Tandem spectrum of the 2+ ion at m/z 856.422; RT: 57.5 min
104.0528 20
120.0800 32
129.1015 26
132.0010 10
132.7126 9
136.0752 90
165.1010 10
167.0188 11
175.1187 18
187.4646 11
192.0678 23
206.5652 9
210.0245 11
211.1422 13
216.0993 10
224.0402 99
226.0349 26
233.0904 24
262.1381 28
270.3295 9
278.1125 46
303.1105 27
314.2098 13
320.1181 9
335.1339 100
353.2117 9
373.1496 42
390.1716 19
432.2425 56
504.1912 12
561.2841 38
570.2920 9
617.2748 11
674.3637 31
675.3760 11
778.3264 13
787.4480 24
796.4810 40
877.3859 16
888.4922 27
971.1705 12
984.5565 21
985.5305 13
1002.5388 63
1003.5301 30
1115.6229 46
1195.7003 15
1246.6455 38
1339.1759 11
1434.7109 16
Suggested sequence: YNGMMINTLIEGLDK, 99%
Modifications: none | Theoretical neutral mass: 1710.8321 Da | Intensity explained: 53% | Bonds covered: 11 of 14 | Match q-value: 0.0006
Interpreted peaks: 104.0528 imm M, 129.1015 y1-H2O+, 136.0752 imm Y, 262.1381 y2+, 278.1125 b2+, 303.1105 int. NGM, 335.1339 b3+, 432.2425 y4+, 561.2841 y5+, 674.3637 y6+, 787.4480 y7+, 888.4922 y8+, 985.5305 y9-NH3+, 1002.5388 y9+, 1115.6229 y10+, 1246.6455 y11+, 1434.7109 y13+

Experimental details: Protein digestion was performed with trypsin. The instrument used was Q Exactive HF.